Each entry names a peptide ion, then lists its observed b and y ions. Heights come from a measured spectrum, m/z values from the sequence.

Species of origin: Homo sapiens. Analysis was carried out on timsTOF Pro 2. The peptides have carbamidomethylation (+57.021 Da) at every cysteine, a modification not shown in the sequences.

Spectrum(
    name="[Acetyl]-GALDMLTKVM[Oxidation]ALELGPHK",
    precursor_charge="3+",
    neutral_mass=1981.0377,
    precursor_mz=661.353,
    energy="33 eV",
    mzs=np.array([595.301,619.850,680.373,744.360,849.944,849.950,906.492]),
    intensities=np.array([54,44,55,50,34,32,100]),
    ann=["b11^2","y11^2","y6","b7","b16^2","y15^2","y16^2"]
)

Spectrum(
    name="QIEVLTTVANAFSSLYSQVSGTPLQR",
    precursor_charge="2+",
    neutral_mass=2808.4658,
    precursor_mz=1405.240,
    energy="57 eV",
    mzs=np.array([371.193,470.261,513.314,583.345,614.362,671.383,758.416,785.440,857.484,884.509,955.546,1072.575,1669.854]),
    intensities=np.array([65,83,68,100,90,81,92,47,69,26,76,62,55]),
    ann=["b3","b4","y4","b5","y5","y6","y7","b7","y8","b8","b9","y10","y15"]
)

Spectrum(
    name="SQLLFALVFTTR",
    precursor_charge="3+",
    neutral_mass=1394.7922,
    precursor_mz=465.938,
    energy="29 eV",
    mzs=np.array([329.182,377.214,524.283,623.351,736.435]),
    intensities=np.array([51,100,52,51,73]),
    ann=["b3","y3","y4","y5","y6"]
)

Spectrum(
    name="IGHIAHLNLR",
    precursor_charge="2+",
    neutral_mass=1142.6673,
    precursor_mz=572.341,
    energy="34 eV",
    mzs=np.array([308.172,402.246,515.330,652.389,723.426,836.510]),
    intensities=np.array([66,57,60,93,100,47]),
    ann=["b3","y3","y4","y5","y6","y7"]
)

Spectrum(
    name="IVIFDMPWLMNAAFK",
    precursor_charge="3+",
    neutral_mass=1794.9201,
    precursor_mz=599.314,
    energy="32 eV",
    mzs=np.array([294.181,436.255,539.281,550.298,588.339,681.339,794.423,816.432,841.925,980.502,1077.555,1323.622]),
    intensities=np.array([78,96,98,61,64,100,75,26,75,64,58,15]),
    ann=["y2","y4","y9^2","y5","b5","y6","y7","b7","y14^2","y8","y9","y11"]
)

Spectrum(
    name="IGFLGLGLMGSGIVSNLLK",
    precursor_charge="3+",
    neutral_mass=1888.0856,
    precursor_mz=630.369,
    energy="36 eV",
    mzs=np.array([318.181,373.281,487.324,488.287,574.356,601.371,658.392,673.424,771.476,786.508,843.530,930.562,987.583,1118.624,1216.676,1288.729]),
    intensities=np.array([61,62,60,78,98,96,57,100,54,63,60,67,64,73,27,56]),
    ann=["b3","y3","y4","b5","y5","b6","b7","y6","b8","y7","y8","y9","y10","y11","b13","y13"]
)

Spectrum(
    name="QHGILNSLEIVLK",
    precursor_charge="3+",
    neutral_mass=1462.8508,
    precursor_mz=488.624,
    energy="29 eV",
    mzs=np.array([359.265,472.349,601.392,663.357,714.476,750.389,915.551]),
    intensities=np.array([67,66,100,61,51,72,37]),
    ann=["y3","y4","y5","b6","y6","b7","y8"]
)

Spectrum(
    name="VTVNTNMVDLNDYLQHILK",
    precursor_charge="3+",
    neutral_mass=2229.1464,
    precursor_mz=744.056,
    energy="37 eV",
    mzs=np.array([201.123,260.197,300.192,373.281,414.235,457.777,510.340,515.282,515.290,572.311,628.854,629.325,638.398,686.367,735.901,751.482,760.366,801.421,858.443,859.434,908.967,914.546,929.444,965.988,974.461,1015.522,1029.573,1066.046,1087.545,1143.616,1201.588,1256.700,1316.615,1371.727,1470.795,1601.836]),
    intensities=np.array([33,18,37,14,24,42,95,2,22,28,54,73,70,69,30,95,19,42,69,23,56,33,12,100,21,51,31,33,8,77,28,9,23,43,3,8]),
    ann=["b2","y2","b3","y3","b4","y7^2","y4","b5","y8^2","y9^2","y10^2","b6","y5","y11^2","y12^2","y6","b7","y13^2","y14^2","b8","y15^2","y7","b16^2","y16^2","b9","y17^2","y8","y18^2","b10","y9","b11","y10","b12","y11","y12","y13"]
)

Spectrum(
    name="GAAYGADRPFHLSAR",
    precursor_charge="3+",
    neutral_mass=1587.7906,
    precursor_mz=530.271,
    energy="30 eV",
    mzs=np.array([365.703,446.272,585.312,613.823,695.355,730.873,827.452]),
    intensities=np.array([7,44,53,100,97,55,40]),
    ann=["y6^2","y4","y10^2","y11^2","y12^2","y13^2","y7"]
)

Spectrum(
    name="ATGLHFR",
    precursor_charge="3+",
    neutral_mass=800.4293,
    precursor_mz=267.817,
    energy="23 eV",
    mzs=np.array([230.127,286.669,322.187,365.703,459.246,572.330,629.352]),
    intensities=np.array([62,100,58,63,75,68,55]),
    ann=["y3^2","y4^2","y2","y6^2","y3","y4","y5"]
)

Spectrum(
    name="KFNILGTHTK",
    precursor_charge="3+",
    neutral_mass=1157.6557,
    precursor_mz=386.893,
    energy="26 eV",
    mzs=np.array([248.160,276.171,328.690,385.219,390.214,442.253,486.267,503.298,515.788,543.289,616.382,656.373,673.403,769.457,774.451,883.500]),
    intensities=np.array([15,27,33,100,14,22,83,63,14,47,23,46,15,22,23,36]),
    ann=["y2","b2","y6^2","y3","b3","y8^2","y4","b4","y9^2","y5","b5","y6","b6","y7","b7","y8"]
)